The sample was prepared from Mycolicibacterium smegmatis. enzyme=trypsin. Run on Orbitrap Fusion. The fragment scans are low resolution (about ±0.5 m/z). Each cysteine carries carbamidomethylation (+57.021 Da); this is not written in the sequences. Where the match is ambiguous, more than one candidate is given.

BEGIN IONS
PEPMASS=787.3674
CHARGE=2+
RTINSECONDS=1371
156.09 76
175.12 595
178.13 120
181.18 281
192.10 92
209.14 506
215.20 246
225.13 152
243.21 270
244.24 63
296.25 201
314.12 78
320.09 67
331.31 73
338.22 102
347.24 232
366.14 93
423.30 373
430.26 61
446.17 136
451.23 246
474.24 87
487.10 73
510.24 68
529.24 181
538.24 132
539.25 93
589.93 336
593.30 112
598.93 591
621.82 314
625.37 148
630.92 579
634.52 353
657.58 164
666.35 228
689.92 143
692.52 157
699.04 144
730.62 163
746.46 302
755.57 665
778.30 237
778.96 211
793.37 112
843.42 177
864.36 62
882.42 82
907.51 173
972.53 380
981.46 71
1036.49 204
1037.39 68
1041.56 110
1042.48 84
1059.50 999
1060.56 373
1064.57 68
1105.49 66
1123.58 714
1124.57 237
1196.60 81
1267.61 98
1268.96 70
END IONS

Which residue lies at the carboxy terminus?
That is arginine (R).

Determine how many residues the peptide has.
Peptide length = 14 residues.

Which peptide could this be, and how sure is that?
IEAHSENTVM(ox)VGDR 0.99

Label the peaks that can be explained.
1123.58 → y10
175.12 → y1
630.92 → y11++
423.30 → a4
243.21 → b2
451.23 → b4
215.20 → a2
778.30 → precursor-H2O++
1124.57 → y10 iso1
347.24 → y3
666.35 → y12++
1036.49 → y9
296.25 → b3-H2O
907.51 → y8
692.52 → y6
225.13 → b2-H2O
446.17 → y4
538.24 → b5
793.37 → y7
593.30 → y5
1267.61 → b12-NH3
882.42 → b8
314.12 → b3
981.46 → b9
1037.39 → y9 iso1
1105.49 → y10-H2O
864.36 → b8-H2O

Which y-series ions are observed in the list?
y1, y3, y4, y5, y6, y7, y8, y9, y10, y11 and y12.